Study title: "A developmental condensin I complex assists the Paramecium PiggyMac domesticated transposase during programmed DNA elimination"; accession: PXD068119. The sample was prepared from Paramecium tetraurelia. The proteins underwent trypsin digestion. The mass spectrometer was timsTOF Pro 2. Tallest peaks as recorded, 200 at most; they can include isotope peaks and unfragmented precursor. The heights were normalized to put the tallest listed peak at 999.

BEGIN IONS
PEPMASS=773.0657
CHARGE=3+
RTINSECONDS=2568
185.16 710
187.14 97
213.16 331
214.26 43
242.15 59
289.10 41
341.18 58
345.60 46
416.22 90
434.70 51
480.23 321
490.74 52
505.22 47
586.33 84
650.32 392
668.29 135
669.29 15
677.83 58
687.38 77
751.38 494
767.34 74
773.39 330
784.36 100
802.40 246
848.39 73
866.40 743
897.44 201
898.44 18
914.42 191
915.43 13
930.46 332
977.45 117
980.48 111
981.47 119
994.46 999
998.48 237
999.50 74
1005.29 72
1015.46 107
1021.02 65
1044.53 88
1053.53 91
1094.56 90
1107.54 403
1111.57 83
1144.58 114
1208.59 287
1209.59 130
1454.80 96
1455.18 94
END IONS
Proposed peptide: IVPDKNNNTLTIQDTGIGM[+15.9949]TR (prob. 90%)
Modifications: oxidation on M19
Formula: C96H165N29O35S
Monoisotopic mass: 2316.1744 Da
Matched intensity: 65%
Cleavages seen: 8 of 20
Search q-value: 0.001
Observed mass: 2316.175 Da
Order not fixed by the main ion series: I1-V2, P3-L10, G16-I17, G18-R21
Fragment annotation: 480.23 y4, 650.32 y6, 751.38 y7, 866.40 y8, 994.46 y9, 1107.54 y10, 1208.59 y11, 213.16 b2, 416.22 y4-CH4SO, 586.33 y6-CH4SO, 687.38 y7-CH4SO, 802.40 y8-CH4SO, 848.39 y8-H2O, 930.46 y9-CH4SO, 185.16 a2, 242.15 internal IQ, 341.18 internal PDK, 1209.59 y11 isotope